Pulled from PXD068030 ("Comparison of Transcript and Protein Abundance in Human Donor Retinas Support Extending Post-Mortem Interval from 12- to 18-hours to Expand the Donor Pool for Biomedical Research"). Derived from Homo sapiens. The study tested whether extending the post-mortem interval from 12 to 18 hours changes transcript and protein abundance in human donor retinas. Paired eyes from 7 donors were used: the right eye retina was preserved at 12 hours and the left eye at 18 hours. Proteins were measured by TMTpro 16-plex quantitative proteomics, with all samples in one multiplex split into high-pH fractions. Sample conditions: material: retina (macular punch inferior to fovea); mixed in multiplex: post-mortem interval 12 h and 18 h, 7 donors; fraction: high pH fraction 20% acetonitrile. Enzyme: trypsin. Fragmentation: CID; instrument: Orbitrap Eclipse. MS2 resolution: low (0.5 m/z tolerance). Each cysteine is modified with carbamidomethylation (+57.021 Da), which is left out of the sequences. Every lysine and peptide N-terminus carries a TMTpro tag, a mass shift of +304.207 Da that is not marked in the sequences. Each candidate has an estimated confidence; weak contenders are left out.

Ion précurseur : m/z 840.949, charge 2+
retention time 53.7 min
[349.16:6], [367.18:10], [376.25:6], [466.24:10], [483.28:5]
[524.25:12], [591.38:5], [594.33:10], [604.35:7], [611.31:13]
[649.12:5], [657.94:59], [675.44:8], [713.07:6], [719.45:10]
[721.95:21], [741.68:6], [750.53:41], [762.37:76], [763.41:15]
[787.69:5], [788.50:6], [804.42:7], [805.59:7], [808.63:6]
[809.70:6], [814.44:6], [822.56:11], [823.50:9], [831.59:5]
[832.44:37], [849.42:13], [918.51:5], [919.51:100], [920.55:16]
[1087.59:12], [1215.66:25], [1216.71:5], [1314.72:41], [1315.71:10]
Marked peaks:
367.18: y3
466.24: y4
594.33: y5
762.37: y7
849.42: y8
376.25: b1
591.38: b3
719.45: b4
919.51: b6
1087.59: b8
1215.66: b9
1314.72: b10
349.16: y3-H2O
814.44: b5-H2O
804.42: a5
763.41: y7 isotope
920.55: b6 isotope
1216.71: b9 isotope
1315.71: b10 isotope
Interpretation: ATNQISPAQVQGY 0.99
Modified residues: only the fixed ones; Bonds covered: 8 of 12; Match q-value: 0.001; Protein: Mitochondrial chaperone BCS1 (BCS1L, Q9Y276); Protein's organism: Homo sapiens; Peptide ends: one end was not made by the enzyme